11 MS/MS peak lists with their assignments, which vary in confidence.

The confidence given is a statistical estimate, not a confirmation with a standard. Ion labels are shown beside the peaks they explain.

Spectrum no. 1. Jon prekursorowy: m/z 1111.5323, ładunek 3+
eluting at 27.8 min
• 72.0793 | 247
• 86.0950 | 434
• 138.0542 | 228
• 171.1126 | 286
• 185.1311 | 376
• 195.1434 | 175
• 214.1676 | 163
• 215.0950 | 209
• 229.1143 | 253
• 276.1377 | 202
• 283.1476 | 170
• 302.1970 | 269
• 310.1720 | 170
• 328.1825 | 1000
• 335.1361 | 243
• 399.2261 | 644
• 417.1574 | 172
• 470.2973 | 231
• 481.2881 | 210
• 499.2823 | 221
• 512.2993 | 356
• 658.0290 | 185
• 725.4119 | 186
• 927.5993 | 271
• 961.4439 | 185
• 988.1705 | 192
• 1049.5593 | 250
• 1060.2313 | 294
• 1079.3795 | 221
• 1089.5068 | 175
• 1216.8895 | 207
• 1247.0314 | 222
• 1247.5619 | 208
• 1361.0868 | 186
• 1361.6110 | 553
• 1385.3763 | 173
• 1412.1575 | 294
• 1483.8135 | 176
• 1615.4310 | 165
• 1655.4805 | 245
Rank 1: not identified

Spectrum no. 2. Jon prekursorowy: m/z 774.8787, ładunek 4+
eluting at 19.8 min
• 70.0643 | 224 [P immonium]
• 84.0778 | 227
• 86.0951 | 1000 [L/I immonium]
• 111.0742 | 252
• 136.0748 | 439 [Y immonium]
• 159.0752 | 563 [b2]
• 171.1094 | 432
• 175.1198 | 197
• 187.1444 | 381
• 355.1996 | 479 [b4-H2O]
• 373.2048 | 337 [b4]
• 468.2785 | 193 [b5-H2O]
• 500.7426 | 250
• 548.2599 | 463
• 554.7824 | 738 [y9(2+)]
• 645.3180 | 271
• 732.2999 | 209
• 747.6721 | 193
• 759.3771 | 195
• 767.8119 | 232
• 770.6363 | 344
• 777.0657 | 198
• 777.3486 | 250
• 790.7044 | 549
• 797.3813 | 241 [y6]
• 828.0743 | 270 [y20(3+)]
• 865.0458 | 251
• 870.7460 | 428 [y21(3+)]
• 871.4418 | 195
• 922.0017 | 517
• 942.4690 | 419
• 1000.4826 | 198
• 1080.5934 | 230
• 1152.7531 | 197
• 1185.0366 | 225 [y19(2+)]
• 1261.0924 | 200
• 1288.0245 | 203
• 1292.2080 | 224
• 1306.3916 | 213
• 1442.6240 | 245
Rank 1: SALTIQLIQNHFVDEYDPTIEDSYRK selected as M+1
Probability correct: 55%
Other candidates: SALTIQ(deam)LIQNHFVDEYDPTIEDSYRK, probability 15%; SALTIQLIQN(deam)HFVDEYDPTIEDSYRK, probability 10%; SALTIQLIQ(deam)NHFVDEYDPTIEDSYRK, probability 5%

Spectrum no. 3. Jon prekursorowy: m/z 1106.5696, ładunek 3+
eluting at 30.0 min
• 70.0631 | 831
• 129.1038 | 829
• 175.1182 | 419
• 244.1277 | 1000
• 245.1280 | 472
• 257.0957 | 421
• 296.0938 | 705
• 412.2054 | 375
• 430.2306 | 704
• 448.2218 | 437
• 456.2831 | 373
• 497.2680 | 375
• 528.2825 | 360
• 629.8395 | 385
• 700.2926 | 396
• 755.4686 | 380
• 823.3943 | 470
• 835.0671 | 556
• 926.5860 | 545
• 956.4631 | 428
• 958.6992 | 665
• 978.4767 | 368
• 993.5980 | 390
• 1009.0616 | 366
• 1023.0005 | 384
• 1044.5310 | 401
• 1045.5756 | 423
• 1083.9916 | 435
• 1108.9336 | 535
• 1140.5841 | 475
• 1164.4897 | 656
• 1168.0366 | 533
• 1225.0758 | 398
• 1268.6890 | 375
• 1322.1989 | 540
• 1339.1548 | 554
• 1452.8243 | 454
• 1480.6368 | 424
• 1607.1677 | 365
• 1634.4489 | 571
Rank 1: no confident match

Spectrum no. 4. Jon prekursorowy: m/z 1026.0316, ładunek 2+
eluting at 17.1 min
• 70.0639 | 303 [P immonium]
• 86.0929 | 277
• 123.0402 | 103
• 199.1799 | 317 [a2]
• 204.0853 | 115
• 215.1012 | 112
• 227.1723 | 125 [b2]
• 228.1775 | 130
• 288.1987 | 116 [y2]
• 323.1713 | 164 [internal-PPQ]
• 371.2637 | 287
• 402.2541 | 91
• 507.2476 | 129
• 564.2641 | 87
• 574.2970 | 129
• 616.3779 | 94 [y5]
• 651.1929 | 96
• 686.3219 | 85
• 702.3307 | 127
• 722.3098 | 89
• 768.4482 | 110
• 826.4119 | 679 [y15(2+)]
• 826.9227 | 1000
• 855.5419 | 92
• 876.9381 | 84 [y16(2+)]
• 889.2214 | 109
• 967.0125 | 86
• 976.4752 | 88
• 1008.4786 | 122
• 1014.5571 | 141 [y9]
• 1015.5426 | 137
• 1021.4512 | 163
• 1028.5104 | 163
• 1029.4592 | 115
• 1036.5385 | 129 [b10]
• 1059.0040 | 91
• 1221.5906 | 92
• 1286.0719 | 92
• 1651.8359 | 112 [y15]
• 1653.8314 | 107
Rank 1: ILATPPQEDAPSVDITNIR selected as M+1
Probability correct: 30%
Other candidates: anything else, probability 70%

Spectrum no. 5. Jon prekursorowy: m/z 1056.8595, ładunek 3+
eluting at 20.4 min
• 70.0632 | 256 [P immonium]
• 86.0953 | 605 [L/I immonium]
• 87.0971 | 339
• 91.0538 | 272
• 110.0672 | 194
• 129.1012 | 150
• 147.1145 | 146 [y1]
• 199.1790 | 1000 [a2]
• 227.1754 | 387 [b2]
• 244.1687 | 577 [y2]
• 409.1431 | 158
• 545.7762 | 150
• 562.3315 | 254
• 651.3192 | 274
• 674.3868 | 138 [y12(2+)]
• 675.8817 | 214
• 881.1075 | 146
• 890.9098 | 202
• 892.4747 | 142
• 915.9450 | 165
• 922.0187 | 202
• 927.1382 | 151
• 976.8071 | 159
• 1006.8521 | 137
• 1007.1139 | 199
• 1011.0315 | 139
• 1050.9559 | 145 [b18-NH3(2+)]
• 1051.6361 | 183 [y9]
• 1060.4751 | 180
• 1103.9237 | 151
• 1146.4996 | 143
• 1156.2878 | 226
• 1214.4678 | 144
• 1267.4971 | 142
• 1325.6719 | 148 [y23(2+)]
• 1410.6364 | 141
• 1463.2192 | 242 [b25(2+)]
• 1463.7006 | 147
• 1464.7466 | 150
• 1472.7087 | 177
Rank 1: IIYEDDQ(deam)C(cam)LAFHDISPQAPTHFLVIPK
Probability correct: 25%
Other candidates: IIYEDDQC(cam)LAFHDISPQAPTHFLVIPK selected as M+1, probability 15%; IIYEDDQC(cam)LAFHDISPQ(deam)APTHFLVIPK, probability 10%; anything else, probability 50%

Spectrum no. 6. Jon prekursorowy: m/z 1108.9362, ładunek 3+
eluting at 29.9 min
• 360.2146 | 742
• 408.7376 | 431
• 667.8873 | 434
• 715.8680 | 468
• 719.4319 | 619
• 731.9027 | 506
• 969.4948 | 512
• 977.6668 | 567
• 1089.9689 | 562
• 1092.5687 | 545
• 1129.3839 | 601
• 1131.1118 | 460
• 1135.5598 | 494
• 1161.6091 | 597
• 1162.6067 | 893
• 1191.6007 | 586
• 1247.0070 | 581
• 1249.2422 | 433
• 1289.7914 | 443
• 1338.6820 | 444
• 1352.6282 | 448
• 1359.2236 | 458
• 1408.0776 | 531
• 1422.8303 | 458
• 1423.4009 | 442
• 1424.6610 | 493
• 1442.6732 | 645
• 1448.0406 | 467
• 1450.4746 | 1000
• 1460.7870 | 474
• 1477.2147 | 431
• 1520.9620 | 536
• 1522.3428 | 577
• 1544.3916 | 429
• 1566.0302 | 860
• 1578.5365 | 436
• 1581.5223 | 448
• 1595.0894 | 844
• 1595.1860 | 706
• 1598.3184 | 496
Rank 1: no peptide assigned

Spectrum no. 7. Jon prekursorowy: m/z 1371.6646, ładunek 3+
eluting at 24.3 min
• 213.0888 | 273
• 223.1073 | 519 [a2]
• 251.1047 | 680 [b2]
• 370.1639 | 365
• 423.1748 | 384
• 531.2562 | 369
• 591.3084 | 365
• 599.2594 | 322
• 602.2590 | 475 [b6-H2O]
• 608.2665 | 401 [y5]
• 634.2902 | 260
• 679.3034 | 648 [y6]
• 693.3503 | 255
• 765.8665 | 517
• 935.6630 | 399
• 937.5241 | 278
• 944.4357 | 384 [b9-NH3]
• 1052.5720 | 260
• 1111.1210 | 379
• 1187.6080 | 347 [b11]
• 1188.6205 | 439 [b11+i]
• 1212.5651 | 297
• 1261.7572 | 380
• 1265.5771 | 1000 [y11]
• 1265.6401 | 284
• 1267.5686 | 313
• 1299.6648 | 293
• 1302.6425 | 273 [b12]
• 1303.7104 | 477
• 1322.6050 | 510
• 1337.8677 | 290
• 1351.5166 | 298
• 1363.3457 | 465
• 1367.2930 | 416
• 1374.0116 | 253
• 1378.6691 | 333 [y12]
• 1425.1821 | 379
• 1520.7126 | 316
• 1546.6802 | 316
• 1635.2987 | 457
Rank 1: SYPGSQLDILIDQGKDDQFLSDGQLLPDNFIAAC(cam)TEK selected as M+1
Probability correct: 50%
Other candidates: anything else, probability 50%

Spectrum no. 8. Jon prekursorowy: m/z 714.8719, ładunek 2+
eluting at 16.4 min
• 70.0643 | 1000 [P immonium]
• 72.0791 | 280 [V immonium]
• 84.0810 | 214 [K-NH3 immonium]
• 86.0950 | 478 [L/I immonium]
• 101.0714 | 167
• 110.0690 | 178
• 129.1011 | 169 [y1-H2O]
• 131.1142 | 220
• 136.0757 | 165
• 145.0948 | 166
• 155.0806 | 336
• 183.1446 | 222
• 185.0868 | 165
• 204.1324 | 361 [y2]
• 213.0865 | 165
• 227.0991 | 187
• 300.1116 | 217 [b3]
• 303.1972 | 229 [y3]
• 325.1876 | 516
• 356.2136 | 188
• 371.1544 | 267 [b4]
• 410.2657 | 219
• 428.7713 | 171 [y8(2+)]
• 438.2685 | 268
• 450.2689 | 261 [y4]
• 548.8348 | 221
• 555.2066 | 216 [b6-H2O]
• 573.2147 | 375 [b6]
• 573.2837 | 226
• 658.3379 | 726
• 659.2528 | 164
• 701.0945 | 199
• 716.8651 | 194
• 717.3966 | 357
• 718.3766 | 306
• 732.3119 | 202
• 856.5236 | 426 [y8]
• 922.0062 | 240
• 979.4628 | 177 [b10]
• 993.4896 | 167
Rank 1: SPDASDPPLVFVGK
Probability correct: 85%
Other candidates: anything else, probability 15%
Order not fixed by the main ion series: S1-D3, S5-D6, P7-V10, G13-K14

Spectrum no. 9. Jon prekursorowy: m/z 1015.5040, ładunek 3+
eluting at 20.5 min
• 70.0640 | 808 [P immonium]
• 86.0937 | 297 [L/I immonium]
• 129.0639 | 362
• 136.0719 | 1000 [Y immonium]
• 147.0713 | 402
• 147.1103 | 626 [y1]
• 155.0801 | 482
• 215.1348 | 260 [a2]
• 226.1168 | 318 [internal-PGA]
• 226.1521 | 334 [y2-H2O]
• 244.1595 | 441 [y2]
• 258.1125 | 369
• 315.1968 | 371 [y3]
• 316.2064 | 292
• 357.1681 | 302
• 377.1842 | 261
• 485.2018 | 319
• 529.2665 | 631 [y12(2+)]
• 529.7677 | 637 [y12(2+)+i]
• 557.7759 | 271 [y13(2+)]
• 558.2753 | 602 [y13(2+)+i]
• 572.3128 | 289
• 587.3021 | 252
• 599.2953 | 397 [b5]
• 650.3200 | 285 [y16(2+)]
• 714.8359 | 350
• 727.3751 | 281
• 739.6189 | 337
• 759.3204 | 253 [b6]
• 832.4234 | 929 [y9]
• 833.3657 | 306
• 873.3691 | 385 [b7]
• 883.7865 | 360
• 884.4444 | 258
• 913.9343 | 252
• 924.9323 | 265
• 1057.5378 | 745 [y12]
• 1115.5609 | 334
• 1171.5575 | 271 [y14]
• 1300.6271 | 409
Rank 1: ELEQVC(cam)NPIISGLYQGAGGPGAGGFGAQAPK selected as M+1
Probability correct: 35%
Other candidates: ELEQVC(cam)NPIISGLYQ(deam)GAGGPGAGGFGAQAPK, probability 35%; anything else, probability 30%
The 1 Da shift has two readings: isotope or deamidation.

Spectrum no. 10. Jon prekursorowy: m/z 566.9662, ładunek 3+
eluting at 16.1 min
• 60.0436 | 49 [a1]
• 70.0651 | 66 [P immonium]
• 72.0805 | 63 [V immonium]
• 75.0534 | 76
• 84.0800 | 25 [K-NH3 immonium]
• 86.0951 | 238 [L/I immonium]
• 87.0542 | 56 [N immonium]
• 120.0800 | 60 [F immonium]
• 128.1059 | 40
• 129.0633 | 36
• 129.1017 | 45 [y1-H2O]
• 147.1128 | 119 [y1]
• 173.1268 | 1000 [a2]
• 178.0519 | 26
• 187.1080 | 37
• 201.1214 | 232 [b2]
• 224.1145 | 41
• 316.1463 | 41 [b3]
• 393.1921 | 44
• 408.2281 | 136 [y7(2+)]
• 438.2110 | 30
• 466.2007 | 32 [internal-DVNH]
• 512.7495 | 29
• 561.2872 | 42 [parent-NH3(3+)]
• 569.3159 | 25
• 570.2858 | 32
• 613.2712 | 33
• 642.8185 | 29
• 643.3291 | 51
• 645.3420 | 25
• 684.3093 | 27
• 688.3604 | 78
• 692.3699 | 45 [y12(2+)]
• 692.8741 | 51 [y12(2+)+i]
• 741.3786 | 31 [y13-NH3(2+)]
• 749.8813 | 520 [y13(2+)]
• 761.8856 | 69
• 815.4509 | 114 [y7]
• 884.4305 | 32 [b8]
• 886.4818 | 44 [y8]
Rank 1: SLDVNHFAPEELTVK
Probability correct: 70%
Other candidates: anything else, probability 30%

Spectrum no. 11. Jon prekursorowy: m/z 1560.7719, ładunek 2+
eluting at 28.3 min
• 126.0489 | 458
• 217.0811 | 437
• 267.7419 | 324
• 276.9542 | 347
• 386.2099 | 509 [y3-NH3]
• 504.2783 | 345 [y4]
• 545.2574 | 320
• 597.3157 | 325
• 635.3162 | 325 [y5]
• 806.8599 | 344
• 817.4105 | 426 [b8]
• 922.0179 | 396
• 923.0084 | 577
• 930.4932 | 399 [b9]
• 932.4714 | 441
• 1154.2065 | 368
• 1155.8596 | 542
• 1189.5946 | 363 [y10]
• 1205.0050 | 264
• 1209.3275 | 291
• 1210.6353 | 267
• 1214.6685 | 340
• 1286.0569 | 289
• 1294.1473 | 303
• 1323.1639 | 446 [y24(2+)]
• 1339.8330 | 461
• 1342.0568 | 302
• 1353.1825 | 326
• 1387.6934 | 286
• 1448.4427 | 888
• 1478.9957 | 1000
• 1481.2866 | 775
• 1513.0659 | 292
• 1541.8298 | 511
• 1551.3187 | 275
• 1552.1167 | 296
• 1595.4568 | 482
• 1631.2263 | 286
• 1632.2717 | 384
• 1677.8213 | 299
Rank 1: AFADALEVIPMALAENSGMN(deam)PIQTMTEVR
Probability correct: 40%
Other candidates: PLSQGASWPGNRGGPRAGGQAGAGPHVPC(cam)APR, probability 10%; AFADALEVIPMALAENSGMNPIQTMTEVR selected as M+1, probability 10%; AFADALEVIPMALAENSGMNPIQ(deam)TMTEVR, probability 10%; anything else, probability 30%

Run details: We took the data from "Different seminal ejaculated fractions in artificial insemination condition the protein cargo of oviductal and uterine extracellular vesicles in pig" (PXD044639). The analysed material came from Sus scrofa domesticus. Oviductal flushing EVs isolated by serial ultracentrifugation; in-solution trypsin digestion with ProteaseMax, DTT/IAA; AdvanceBio Peptide Mapping C18 column, 0–40% acetonitrile gradient; Agilent 6550 Q-TOF, positive ESI, auto MS/MS. The protease here was trypsin. Ions fragmented via CID.